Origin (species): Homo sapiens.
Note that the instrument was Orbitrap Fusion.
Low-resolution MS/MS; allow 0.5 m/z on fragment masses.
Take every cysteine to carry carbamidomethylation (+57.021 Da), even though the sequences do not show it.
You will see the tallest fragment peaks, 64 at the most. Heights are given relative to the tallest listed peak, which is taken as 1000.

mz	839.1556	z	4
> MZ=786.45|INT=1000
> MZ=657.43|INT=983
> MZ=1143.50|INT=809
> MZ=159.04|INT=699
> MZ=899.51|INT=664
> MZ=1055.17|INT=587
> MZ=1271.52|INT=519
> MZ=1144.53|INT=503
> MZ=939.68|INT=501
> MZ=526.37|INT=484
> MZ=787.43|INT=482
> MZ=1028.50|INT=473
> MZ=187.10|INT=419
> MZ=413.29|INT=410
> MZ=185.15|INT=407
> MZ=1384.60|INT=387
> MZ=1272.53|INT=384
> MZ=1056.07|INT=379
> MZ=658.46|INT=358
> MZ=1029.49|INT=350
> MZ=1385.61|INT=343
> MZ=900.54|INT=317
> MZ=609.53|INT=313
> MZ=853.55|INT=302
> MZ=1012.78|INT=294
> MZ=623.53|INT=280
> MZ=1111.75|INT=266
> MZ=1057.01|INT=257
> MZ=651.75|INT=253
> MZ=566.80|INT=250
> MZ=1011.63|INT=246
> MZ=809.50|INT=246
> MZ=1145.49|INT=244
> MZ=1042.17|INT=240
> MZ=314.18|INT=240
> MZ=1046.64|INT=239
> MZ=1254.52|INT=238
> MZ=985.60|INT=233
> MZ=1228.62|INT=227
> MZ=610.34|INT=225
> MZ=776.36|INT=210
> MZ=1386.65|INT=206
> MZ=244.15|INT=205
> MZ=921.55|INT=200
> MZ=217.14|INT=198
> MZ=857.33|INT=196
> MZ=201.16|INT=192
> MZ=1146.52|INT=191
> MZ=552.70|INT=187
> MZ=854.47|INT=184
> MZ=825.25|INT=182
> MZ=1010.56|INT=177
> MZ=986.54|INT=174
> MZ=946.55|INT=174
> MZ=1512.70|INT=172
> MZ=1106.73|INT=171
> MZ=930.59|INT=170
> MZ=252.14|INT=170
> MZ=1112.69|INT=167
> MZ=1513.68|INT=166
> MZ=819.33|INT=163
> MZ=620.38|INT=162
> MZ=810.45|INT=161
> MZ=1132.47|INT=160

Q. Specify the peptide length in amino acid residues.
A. Peptide length = 28 residues.

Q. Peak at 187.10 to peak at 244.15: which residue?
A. A difference of 57.05 is observed; it matches glycine (G), residue mass 57.02.

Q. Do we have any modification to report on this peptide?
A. Yes. To report: a heavy SILAC label on K5, a heavy SILAC label on K7, a heavy SILAC label on K16 and a heavy SILAC label on R28.

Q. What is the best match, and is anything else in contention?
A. DAGDK[Label:13C(6)15N(2)]DK[Label:13C(6)15N(2)]EQELSEEDK[Label:13C(6)15N(2)]QLQDELEMLVER[Label:13C(6)15N(4)]
Confidence in the match: 0.99

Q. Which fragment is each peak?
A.
y1: 185.15
y2: 314.18
y3: 413.29
y4: 526.37
y5: 657.43
y6: 786.45
y7: 899.51
y8: 1028.50
y9: 1143.50
y10: 1271.52
y11: 1384.60
y12: 1512.70
y13 2+: 825.25
y16 2+: 1011.63
y17 2+: 1055.17
y18 2+: 1111.75
b2: 187.10
b3: 244.15
b10: 1132.47
b10 2+: 566.80
b11 2+: 623.53
b15 2+: 853.55
b16 2+: 921.55
b17 2+: 985.60
b18 2+: 1042.17
b20 3+: 776.36
b21 3+: 819.33
y8-H2O: 1010.56
y10-NH3: 1254.52
a2: 159.04
y5 iso1: 658.46
y6 iso1: 787.43
y7 iso1: 900.54
y8 iso1: 1029.49
y9 iso1: 1144.53
y10 iso1: 1272.53
y11 iso1: 1385.61
y12 iso1: 1513.68

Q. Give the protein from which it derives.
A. 26S proteasome non-ATPase regulatory subunit 2 (PSMD2, Q13200), residues 35 to 62.

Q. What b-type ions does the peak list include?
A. b2, b3, b10, b11, b15, b16, b17, b18, b20 and b21.

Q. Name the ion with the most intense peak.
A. m/z 786.45 is labelled y6, which refers to the last 6 residues (EMLVER), charge 1+.